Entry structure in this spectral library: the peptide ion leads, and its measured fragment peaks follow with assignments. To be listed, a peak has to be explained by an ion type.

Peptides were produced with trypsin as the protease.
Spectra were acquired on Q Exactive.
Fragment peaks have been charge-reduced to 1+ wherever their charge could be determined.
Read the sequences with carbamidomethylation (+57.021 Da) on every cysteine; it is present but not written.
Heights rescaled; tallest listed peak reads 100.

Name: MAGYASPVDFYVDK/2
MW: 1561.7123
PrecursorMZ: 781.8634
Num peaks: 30
101.071 17 int(AG-CO)
104.053 17 immonium M
120.080 42 immonium F
129.065 9 int(AG)
129.102 21 y1-H2O
130.086 11 y1-NH3
136.075 100 immonium Y
147.112 20 y1
159.076 10 int(AS)
175.089 31 a2
193.096 17 int(GY-CO)
197.127 9 int(PV)
203.084 38 b2
221.091 11 int(GY)
235.107 8 int(YA)
260.104 45 b3
262.139 17 y2
292.128 49 int(AGY)
312.153 21 int(PVD)
361.206 5 y3
363.165 6 int(AGYA)
426.163 5 int(DFY)
459.219 7 int(PVDF)
524.266 15 y4
622.280 6 int(PVDFY)
671.334 5 y5
786.359 11 y6
982.486 17 y8
1069.503 8 y9
1140.531 7 y10
Conf.: 0.99